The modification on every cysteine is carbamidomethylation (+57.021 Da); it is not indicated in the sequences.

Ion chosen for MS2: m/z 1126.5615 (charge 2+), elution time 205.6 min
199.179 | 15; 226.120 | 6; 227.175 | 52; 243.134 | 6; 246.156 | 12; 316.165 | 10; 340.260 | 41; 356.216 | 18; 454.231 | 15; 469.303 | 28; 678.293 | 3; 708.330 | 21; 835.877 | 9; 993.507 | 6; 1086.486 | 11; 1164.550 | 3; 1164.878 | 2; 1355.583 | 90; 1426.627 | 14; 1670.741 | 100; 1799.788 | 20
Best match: ILLIEPFAPGDSYQPSYDAR
Confidence in the match: good
Calculated mass: 2251.1161 Da
Precursor error: -3.4 ppm
Explained intensity: 95%
Cleavages seen: 9 of 19
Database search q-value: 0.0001
Protein: 2-octaprenyl-6-methoxyphenyl hydroxylase (ubiH, Q88CI2)
Taxon: Pseudomonas putida
Neutral mass: 2251.108 Da
Order not shown by the fragments: P6-F7, P9-D11, S12-Q14, P15-D18, A19-R20
Peaks accounted for: 199.179: a2 | 226.120: internal-QP | 227.175: b2 | 243.134: internal-IE | 246.156: y2 | 316.165: internal-PFA | 340.260: b3 | 356.216: internal-LIE | 469.303: internal-LLIE | 678.293: y12++ | 708.330: y6 | 835.877: y15++ | 1086.486: y9 | 1355.583: y12 | 1426.627: y13 | 1670.741: y15 | 1799.788: y16

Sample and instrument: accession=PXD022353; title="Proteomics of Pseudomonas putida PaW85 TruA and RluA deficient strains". The biological source of the sample is Pseudomonas putida KT2440. Recorded for this sample: strain: PaW85 (KT2440 isogenic); material: whole cells; genotype: wild type; medium: M9 glucose + casamino acids; time: mid-log phase. Digestion protease: trypsin. Acquisition instrument: LTQ Orbitrap XL.